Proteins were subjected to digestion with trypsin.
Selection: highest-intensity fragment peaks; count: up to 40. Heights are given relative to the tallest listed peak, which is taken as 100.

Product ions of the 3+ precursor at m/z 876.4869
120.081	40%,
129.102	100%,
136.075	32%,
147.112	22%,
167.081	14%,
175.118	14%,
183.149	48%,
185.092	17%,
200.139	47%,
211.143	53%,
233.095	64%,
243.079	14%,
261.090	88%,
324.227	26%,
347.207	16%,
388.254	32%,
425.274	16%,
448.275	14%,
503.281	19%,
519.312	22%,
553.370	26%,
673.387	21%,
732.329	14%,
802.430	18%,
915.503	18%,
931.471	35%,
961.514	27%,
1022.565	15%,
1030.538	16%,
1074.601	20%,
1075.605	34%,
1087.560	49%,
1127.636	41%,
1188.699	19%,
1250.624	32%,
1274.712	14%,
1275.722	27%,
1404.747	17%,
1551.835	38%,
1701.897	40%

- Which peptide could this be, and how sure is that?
  - EMLPILTKPLIQYGVEEAVDAGIK - 0.99

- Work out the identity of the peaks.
    129.10 y1-H2O
  136.08 immonium Y
  147.11 y1
  183.15 int LP-CO
  211.14 int LP
  233.10 a2
  243.08 b2-H2O
  261.09 b2
  324.23 int LPI
  388.25 y4
  425.27 int PILT
  503.28 y5
  553.37 int PILTK
  673.39 y7
  802.43 y8
  915.50 y17^2+
  931.47 y9
  1022.57 y19^2+
  1030.54 y10
  1087.56 y11
  1127.64 y21^2+
  1250.62 y12
  1701.90 y16
Another precursor seems to contribute: AKFESLIDDLVASTIK (2+, m/z 875.49): b2 200.14, b3 347.21, y4 448.28, y5 519.31, y9 961.51, y10 1074.60, y12 1274.71